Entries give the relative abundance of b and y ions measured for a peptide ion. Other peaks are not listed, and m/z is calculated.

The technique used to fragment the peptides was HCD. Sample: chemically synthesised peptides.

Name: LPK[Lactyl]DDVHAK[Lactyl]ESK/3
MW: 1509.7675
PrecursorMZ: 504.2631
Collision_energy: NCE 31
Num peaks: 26
147.1128 33 y1+
211.1441 10 b2+
234.1448 42 y2+
317.6740 1 y5++
363.1874 7 y3+
386.2034 32 y6++
411.2602 3 b3+
435.7376 73 y7++
439.2243 10 b7++
493.2511 6 y8++
526.2871 3 b4+
550.7646 6 y9++
563.3035 18 y4+
574.8010 4 b9++
634.3406 51 y5+
639.3223 1 b10++
641.3141 13 b5+
650.8226 43 y10++
699.3490 100 y11++
740.3825 7 b6+
771.3995 15 y6+
877.4414 1 b7+
948.4785 1 b8+
985.4949 2 y8+
1100.5219 11 y9+
1300.6379 1 y10+

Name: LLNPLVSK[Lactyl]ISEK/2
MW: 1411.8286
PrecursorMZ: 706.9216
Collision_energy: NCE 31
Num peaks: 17
147.1128 28 y1+
227.1754 100 b2+
276.1554 1 y2+
341.2183 33 b3+
363.1874 38 y3+
438.2711 1 b4+
469.2895 5 b8++
476.2715 11 y4+
536.8160 40 y9++
593.8375 7 y10++
676.3876 6 y5+
763.4196 50 y6+
862.4880 47 y7+
975.5721 12 y8+
1050.6558 1 b9+
1072.6249 69 y9+
1186.6677 28 y10+

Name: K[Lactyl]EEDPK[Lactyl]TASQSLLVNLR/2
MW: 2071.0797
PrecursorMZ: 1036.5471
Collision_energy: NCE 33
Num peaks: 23
175.1190 78 y1+
288.2030 16 y2+
330.1660 89 b2+
402.2459 64 y3+
459.2086 55 b3+
501.3144 45 y4+
574.2355 65 b4+
614.3984 45 y5+
671.2883 5 b5+
727.4825 16 y6+
749.9330 18 y13++
814.5145 43 y7+
871.4044 12 b6+
942.5731 28 y8+
972.4520 7 b7+
1029.6051 85 y9+
1043.4891 10 b8+
1100.6422 76 y10+
1201.6899 100 y11+
1401.8060 12 y12+
1498.8588 94 y13+
1613.8857 14 y14+
1742.9283 6 y15+

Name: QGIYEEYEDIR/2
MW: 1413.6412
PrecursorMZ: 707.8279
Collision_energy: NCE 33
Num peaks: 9
175.1190 27 y1+
186.0873 11 b2+
288.2030 4 y2+
299.1714 11 b3+
462.2347 9 b4+
532.2725 3 y4+
591.2773 13 b5+
1229.5685 100 y9+
1286.5900 3 y10+

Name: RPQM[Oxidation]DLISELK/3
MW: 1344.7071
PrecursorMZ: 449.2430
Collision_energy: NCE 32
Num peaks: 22
147.1128 56 y1+
191.6135 4 b3++
254.1611 66 b2+
260.1969 57 y2+
265.1312 5 b4++
295.1814 5 y5++
322.6447 22 b5++
379.1867 3 b6++
382.2197 31 b3+
389.2395 8 y3+
409.2369 6 y7++
435.7287 1 b7++
476.2715 85 y4+
529.2551 4 b4+
546.7839 3 y9++
589.3555 98 y5+
600.3081 7 b10++
644.2820 100 b5+
702.4396 10 y6+
757.3661 64 b6+
817.4666 10 y7+
964.5020 3 y8+

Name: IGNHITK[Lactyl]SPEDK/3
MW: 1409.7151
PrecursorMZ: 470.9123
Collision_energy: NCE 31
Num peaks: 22
147.1128 80 y1+
171.1128 15 b2+
196.0948 3 y3++
244.6212 21 y4++
262.1397 62 y2+
268.1530 3 b5++
288.1372 23 y5++
422.2146 40 b4+
488.2351 92 y4+
535.2987 21 b5+
563.7906 42 y9++
575.2672 61 y5+
620.8120 9 y10++
632.8120 4 b11++
636.3464 4 b6+
649.3228 100 y11++
775.3832 18 y6+
836.4625 1 b7+
876.4309 56 y7+
923.4945 5 b8+
989.5150 40 y8+
1126.5739 4 y9+

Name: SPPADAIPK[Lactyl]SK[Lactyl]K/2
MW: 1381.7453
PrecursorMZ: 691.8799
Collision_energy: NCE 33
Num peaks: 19
147.1128 11 y1+
185.0921 29 b2+
282.1448 7 b3+
347.2289 6 y2+
353.1819 4 b4+
434.2609 10 y3+
458.2791 2 y7++
468.2089 3 b5+
539.2460 5 b6+
599.8375 7 y10++
634.3770 4 y4+
648.3639 71 y11++
652.3301 7 b7+
731.4298 100 y5+
844.5139 9 y6+
915.5510 11 y7+
1030.5779 12 y8+
1101.6150 13 y9+
1198.6677 64 y10+

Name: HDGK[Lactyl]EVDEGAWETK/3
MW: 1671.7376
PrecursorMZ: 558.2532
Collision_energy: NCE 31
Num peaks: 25
127.0502 7 b2++
147.1128 60 y1+
248.1605 34 y2+
253.0931 15 b2+
255.6190 2 b4++
282.1448 32 y4++
320.1403 13 b5++
369.6745 7 b6++
377.2031 16 y3+
510.2307 38 b4+
555.7385 1 b10++
563.2824 44 y4+
582.2644 12 y10++
634.3195 3 y5+
639.2733 100 b5+
682.3224 3 y11++
691.3409 35 y6+
738.3417 15 b6+
763.8234 3 b13++
768.3466 1 y13++
820.3835 26 y7+
853.3687 14 b7+
935.4105 36 y8+
1034.4789 8 y9+
1039.4327 1 b9+

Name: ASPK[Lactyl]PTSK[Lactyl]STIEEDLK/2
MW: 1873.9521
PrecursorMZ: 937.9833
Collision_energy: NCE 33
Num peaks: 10
147.1128 21 y1+
260.1969 14 y2+
633.3090 32 y5+
746.3931 8 y6+
858.9487 9 y14++
934.4728 15 y8+
1134.5889 10 y9+
1221.6208 10 y10+
1322.6686 12 y11+
1419.7213 100 y12+

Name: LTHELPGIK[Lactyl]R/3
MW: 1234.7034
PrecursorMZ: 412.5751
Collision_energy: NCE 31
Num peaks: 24
175.1190 90 y1+
188.1212 1 y2++
215.1390 21 b2+
241.1239 6 b4++
244.6632 7 y3++
273.1739 2 y4++
297.6659 1 b5++
321.7003 77 y5++
346.1923 1 b6++
352.1979 12 b3+
375.2350 59 y2+
378.2423 1 y6++
431.2451 10 b8++
481.2405 57 b4+
488.3191 34 y3+
511.2931 16 y8++
545.3406 100 y4+
561.8170 1 y9++
594.3246 33 b5+
642.3933 50 y5+
748.3988 11 b7+
755.4774 6 y6+
861.4828 1 b8+
884.5200 2 y7+

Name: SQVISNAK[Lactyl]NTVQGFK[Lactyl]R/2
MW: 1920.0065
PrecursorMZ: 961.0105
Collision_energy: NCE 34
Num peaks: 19
175.1190 21 y1+
216.0979 100 b2+
315.1663 69 b3+
375.2350 11 y2+
428.2504 6 b4+
515.2824 3 b5+
522.3035 5 y3+
579.3250 34 y4+
700.3624 5 b7+
707.3835 28 y5+
806.4519 14 y6+
907.4996 20 y7+
1021.5425 46 y8+
1221.6586 38 y9+
1292.6957 26 y10+
1406.7386 30 y11+
1493.7706 76 y12+
1606.8547 23 y13+
1705.9232 7 y14+

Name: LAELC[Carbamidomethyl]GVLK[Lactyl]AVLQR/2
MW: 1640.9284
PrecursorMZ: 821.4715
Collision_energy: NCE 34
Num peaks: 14
175.1190 22 y1+
185.1284 60 b2+
303.1775 14 y2+
314.1711 62 b3+
416.2616 30 y3+
427.2551 10 b4+
515.3300 17 y4+
586.3671 42 y5+
644.3073 3 b6+
786.4832 45 y6+
899.5673 87 y7+
998.6357 18 y8+
1055.6571 100 y9+
1457.8145 3 y12+

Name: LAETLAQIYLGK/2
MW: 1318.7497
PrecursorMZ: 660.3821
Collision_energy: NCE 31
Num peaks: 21
147.1128 27 y1+
185.1284 87 b2+
204.1343 44 y2+
314.1711 28 b3+
317.2183 24 y3+
415.2187 26 b4+
480.2816 35 y4+
503.8002 1 y9++
528.3028 10 b5+
568.3215 5 y10++
593.3657 21 y5+
599.3399 4 b6+
721.4243 18 y6+
727.3985 9 b7+
792.4614 100 y7+
840.4825 1 b8+
1003.5459 1 b9+
1006.5931 18 y9+
1116.6299 1 b10+
1135.6357 16 y10+
1206.6729 7 y11+